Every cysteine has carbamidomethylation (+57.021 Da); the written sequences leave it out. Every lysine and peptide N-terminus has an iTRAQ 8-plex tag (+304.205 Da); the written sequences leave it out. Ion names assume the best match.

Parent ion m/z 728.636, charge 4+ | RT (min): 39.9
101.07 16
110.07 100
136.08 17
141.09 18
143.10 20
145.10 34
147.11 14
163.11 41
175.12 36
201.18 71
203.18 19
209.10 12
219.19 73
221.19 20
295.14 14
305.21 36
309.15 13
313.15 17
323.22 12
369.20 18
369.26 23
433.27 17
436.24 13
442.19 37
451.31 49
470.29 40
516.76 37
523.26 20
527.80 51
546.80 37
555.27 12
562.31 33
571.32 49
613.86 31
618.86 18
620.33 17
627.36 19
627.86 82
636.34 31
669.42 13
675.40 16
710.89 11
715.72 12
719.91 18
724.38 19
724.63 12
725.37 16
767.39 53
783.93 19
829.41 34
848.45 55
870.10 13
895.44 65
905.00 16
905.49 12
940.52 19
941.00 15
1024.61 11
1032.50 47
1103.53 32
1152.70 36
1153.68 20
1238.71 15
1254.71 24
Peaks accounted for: 175.12: y1; 523.26: y4; 636.34: y5; 767.39: y6; 895.44: y7; 1032.50: y8; 516.76: y8^2+; 1103.53: y9; 829.41: y14^2+; 369.26: b1^2+; 470.29: b3^2+; 527.80: b4^2+; 571.32: b5^2+; 1254.71: b6; 627.86: b6^2+; 719.91: b8^2+; 783.93: b9^2+; 848.45: b10^2+; 905.00: b11^2+; 940.52: b12^2+; 715.72: b14^3+; 562.31: b5-H2O^2+; 618.86: b6-H2O^2+; 710.89: b8-H2O^2+; 724.38: precursor-NH3^4+; 209.10: internal-AH; 295.14: internal-PSQ-H2O; 313.15: internal-PSQ; 442.19: internal-PSQE; 555.27: internal-PSQEL; 101.07: imm. Q; 110.07: imm. H; 136.08: imm. Y; 724.63: precursor-NH3^4+ iso1
Sequences that fit:
#1 KSDDSIPSQELAHQMINYAR	very high, 99%
Modified residues: only the fixed ones | Monoisotopic mass: 2910.5119 Da | Matched intensity: 59% | Protein match: 26S proteasome non-ATPase regulatory subunit 8 (C7M84_002548, A0A423TQK4) | Position in protein: 243-262 | Protein's organism: Penaeus vannamei | Precursor neutral mass: 2910.515 Da | Stretches of unproven order: S2-D3, P7-S8, N17-A19

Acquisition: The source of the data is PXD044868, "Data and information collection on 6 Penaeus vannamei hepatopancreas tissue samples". The sample was sourced from Penaeus vannamei. Sample details: material: hepatopancreas; treatment: white spot syndrome virus infection; time: 12 h post infection. The digesting enzyme was trypsin. The instrument in this experiment was Q Exactive HF.